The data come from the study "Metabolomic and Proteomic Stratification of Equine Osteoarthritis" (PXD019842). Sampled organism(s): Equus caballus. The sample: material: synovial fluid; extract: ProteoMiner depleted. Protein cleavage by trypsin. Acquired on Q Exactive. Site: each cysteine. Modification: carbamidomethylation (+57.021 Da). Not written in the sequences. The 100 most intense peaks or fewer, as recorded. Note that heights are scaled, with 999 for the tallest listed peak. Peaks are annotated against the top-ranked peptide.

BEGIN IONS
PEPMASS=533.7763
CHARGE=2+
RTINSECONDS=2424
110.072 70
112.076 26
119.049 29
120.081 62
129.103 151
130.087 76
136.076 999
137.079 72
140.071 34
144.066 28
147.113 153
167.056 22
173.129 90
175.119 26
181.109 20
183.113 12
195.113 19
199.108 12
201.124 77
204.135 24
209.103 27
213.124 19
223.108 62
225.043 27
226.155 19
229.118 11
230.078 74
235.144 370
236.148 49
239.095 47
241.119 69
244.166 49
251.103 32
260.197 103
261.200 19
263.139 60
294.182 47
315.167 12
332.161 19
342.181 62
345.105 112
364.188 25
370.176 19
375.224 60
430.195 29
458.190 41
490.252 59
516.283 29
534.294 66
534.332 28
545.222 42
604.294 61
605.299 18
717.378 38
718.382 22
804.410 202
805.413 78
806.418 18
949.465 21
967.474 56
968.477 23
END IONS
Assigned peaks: y1 +K (147.113) | y2 +L (260.197) | y3 +D (375.224) | y4 +D (490.252) | y5 +N (604.294) | y6 +L (717.378) | y7 +S (804.410) | y8 +Y (967.474) | b2 +VY (263.139) | y1-H2O (129.103) | y1-NH3 (130.087) | y8-H2O (949.465) | b3-H2O (332.161) | a2 (235.144) | internal-SL-CO (173.129) | internal-SL-H2O (183.113) | internal-SL (201.124) | internal-YS-CO (223.108) | internal-DL (229.118) | internal-ND (230.078) | internal-YS (251.103) | internal-SLN (315.167) | internal-NDD (345.105) | internal-YSL (364.188) | internal-SLND (430.195) | internal-LNDD (458.190) | immonium Y (136.076) | immonium Y M+1 (137.079) | a2 M+1 (236.148) | y2 M+1 (261.200) | y5 M+1 (605.299) | y6 M+1 (718.382) | y7 M+1 (805.413) | y7 M+2 (806.418) | y8 M+1 (968.477)
Proposed peptide: VYSLNDDLK - 99%
Modifications: none
Mass error: +3.6 ppm
Share of listed intensity explained: 78%
Bond coverage: 8 of 8
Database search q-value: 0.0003
Source protein: Complement C5 (C5, A0A9L0RMF3)
Location: 145-153
Neutral mass: 1065.538 Da
Order taken from the database: none